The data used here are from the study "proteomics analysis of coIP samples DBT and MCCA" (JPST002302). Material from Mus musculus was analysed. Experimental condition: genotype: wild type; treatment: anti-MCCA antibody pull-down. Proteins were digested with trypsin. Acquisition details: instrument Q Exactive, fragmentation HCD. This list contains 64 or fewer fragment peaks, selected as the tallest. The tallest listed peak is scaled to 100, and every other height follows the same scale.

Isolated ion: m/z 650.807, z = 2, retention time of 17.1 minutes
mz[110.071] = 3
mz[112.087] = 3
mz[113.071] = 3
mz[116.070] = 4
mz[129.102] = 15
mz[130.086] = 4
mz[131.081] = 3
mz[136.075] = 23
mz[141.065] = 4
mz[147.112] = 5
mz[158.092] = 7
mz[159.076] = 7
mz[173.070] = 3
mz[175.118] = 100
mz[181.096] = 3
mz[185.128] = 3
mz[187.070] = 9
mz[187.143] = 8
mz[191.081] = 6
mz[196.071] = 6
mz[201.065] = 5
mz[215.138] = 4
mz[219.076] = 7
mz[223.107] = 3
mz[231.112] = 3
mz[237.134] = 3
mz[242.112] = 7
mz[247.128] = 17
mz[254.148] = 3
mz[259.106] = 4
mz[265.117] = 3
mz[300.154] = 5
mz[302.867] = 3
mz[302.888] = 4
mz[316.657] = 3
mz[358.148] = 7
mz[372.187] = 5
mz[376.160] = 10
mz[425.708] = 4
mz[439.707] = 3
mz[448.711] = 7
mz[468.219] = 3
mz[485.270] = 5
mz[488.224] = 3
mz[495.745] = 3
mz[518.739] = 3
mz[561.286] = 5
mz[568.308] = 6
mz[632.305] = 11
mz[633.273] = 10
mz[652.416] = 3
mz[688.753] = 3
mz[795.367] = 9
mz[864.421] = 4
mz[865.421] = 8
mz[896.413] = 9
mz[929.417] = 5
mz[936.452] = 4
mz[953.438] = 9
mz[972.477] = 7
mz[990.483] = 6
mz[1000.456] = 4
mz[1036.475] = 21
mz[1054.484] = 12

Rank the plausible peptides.
KGADIM[+15.9949]YTGTLD - secure, 99%

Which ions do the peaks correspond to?
Imm-Y 136.08
y2 247.13
int ADI 300.15
b6²⁺ 316.66
b4 372.19
b8-H2O²⁺ 439.71
b8²⁺ 448.71
b9-H2O²⁺ 468.22
b5 485.27
b10-H2O²⁺ 518.74
b6-CH4SO 568.31
b6 632.31
b7 795.37
b8 896.41
y8 929.42
b9 953.44
b10-CH4SO 990.48
b10-H2O 1036.48
b10 1054.48

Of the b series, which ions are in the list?
b4, b5, b6, b7, b8, b9 and b10.

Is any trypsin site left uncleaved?
1 in total, after K1.

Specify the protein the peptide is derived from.
ADP/ATP translocase 1 (Slc25a4, P48962), residues 245 to 256.